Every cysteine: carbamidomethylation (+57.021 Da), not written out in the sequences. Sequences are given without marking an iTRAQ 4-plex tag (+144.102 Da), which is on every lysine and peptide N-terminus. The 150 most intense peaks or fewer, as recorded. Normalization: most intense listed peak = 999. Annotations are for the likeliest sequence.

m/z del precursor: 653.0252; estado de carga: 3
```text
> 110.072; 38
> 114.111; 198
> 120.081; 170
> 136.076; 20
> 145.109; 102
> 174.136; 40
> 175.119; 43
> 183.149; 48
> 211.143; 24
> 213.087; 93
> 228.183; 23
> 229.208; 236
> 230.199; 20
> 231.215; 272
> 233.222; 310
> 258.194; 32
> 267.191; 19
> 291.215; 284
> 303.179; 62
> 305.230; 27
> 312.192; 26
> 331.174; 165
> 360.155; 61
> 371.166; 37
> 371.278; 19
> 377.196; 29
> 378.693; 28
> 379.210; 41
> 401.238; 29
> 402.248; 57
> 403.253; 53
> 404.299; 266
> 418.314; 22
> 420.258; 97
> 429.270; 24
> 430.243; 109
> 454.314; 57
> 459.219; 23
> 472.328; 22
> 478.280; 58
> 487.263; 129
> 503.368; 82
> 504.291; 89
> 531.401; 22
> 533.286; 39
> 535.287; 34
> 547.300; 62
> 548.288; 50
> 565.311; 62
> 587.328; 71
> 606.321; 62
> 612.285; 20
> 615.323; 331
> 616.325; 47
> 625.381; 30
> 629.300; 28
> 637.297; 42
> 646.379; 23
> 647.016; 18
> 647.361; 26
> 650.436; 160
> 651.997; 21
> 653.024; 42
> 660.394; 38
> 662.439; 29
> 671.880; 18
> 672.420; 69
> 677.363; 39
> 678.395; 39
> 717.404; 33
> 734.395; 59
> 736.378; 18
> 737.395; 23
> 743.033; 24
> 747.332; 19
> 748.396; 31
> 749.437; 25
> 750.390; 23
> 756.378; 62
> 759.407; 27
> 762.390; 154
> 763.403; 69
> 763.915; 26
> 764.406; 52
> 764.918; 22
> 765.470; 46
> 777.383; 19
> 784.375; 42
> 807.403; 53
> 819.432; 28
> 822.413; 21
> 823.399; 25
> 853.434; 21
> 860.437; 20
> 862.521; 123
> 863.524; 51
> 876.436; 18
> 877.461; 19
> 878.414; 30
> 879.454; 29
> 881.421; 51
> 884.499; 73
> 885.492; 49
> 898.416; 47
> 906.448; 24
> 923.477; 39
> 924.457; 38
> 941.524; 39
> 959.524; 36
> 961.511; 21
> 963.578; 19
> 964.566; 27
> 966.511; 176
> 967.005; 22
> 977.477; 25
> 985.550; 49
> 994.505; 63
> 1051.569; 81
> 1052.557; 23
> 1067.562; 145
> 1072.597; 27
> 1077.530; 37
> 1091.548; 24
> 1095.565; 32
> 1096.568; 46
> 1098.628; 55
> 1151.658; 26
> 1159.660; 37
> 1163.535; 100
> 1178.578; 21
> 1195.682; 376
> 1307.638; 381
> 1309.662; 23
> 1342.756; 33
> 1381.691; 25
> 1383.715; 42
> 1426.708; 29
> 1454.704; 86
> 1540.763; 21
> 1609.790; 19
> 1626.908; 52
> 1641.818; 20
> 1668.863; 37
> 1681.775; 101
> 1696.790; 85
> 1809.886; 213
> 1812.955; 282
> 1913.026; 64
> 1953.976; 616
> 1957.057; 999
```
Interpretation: none found
Measured neutral mass: 1956.054 Da

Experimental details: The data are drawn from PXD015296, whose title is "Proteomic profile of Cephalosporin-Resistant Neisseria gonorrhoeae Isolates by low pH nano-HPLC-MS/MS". The origin of the sample is Neisseria gonorrhoeae. Sample conditions: material: cells; medium: GC agar; time: 20 h growth; extract: whole-cell lysate, tryptic peptides; itraq channels: reference strain ATCC 49226 (114) and three cephalosporin-resistant clinical isolates (115, 116, 117). Peptides were produced with trypsin as the protease. Analysis was carried out on Q Exactive.